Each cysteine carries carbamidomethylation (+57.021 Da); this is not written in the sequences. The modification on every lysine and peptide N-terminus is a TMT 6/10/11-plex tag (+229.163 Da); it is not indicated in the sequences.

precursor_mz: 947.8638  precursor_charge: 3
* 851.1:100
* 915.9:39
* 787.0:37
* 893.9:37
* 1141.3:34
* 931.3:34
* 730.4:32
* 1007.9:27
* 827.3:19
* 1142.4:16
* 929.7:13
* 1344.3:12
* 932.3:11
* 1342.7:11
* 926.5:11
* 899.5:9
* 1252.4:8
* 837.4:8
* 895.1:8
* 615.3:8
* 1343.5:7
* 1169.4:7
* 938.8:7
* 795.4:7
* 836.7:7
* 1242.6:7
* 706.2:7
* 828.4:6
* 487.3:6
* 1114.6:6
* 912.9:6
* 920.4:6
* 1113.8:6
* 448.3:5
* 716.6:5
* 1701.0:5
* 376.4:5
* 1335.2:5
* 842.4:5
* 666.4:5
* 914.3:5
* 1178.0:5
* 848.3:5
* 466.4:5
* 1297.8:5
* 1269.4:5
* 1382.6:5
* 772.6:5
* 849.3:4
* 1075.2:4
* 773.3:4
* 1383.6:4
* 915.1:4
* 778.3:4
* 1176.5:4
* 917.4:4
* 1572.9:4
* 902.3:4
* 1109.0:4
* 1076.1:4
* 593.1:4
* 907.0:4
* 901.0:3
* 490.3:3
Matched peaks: y2 +NK = 490.3; y4 +SE = 706.2; y6 +PQ = 931.3; y8 +PL = 1141.3; y9 +Q = 1269.4; y10 +I = 1382.6; y13 2+ +KFQ = 1007.9; y16 2+ +QPD = 1178.0; y17 2+ +E = 1242.6; b2 +QE = 487.3; b3 +Q = 615.3; b5 +PD = 827.3; b8 2+ +KFQ = 730.4; b9 +I = 1572.9; b9 2+ = 787.0; b10 2+ +Q = 851.1; b11 2+ +P = 899.5; b16 2+ = 1176.5; y6-NH3 = 914.3; y9-NH3 = 1252.4; b5 isotope = 828.4; y6 isotope = 932.3; y8 isotope = 1142.4; y10 isotope = 1383.6
Leading candidate: QEQPDKFQIQPLPQSENK (prob. 99%)
Molecular formula: C118[13C]12H208N29[15N]3O38 | Theoretical neutral mass: 2840.5641 Da | Precursor mass error: +1.9 ppm | Intensity explained: 57% | Bond coverage: 11 of 17 | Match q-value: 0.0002 | Species: Homo sapiens | Observed mass: 2840.570 Da

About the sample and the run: The biological source of the sample is Homo sapiens. Experimental condition: run type: fraction series; material: hiPSC-derived pancreatic endocrine cells and adult pancreatic islets (mixed in TMT pool); extract: basic pH reversed-phase peptide fraction. enzyme=trypsin. Instrument = Orbitrap Fusion; fragmentation = CID. MS2 resolution: low (0.5 m/z tolerance).